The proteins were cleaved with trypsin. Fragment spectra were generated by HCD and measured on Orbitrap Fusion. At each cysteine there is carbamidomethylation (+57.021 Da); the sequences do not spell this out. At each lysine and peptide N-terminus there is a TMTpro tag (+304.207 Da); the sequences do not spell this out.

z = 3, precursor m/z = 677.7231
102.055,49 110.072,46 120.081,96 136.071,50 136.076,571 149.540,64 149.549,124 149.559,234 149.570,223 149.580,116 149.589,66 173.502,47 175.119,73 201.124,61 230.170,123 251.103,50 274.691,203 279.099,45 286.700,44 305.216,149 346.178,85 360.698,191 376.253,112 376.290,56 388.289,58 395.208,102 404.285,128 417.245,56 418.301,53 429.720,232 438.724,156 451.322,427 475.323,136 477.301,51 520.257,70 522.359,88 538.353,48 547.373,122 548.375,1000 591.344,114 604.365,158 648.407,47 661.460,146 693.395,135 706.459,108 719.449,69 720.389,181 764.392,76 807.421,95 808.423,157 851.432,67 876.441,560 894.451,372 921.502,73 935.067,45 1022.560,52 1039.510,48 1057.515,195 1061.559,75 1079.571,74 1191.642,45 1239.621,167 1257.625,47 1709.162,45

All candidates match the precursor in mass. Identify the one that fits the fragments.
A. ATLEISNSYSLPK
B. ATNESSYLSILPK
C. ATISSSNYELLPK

(B)
Series b and y, matched ions: 6 for A, 12 for B and 7 for C.

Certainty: 0.99
Peak labels:
* 548.375 = y2
* 136.076 = imm. Y
* 876.441 = b6-18
* 451.322 = y1
* 894.451 = b6
* 274.691 = y2(2+)
* 1057.515 = b7
* 720.389 = b4
* 1239.621 = b9-18
* 604.365 = y8-17(2+)
* 305.216 = intact tag
* 661.460 = y3
* 591.344 = b3
* 376.253 = b1
* 807.421 = b5
* 201.124 = internal LS
* 477.301 = b2
* 251.103 = internal SY
* 102.055 = imm. E
* 1039.510 = b7-18
* 1257.625 = b9